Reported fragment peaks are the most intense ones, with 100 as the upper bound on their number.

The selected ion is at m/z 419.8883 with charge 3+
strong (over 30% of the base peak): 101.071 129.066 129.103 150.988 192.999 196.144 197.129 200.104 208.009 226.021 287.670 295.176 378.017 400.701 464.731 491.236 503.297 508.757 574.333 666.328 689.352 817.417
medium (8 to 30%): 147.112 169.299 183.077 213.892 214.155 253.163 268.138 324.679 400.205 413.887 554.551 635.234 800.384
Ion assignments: 101.07 -> a1 | 129.10 -> y1-H2O | 147.11 -> y1 | 200.10 -> internal AQ | 214.16 -> a2 | 287.67 -> y5++ | 295.18 -> b3-H2O | 400.21 -> y7-H2O++ | 400.70 -> y7-NH3++ | 413.89 -> parent-H2O+++ | 464.73 -> y8-NH3++ | 503.30 -> y4 | 508.76 -> y9++ | 574.33 -> y5 | 666.33 -> b6-H2O | 689.35 -> y6 | 800.38 -> y7-NH3 | 817.42 -> y7
Ranked matches:
  QIAQQDAERAK	high, 99%
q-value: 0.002

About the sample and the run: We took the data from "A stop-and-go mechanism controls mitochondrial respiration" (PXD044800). The sample was prepared from Saccharomyces cerevisiae. Experimental condition: material: mitochondria. The protein sample was treated with trypsin for digestion. Note that the instrument was Orbitrap Exploris 480.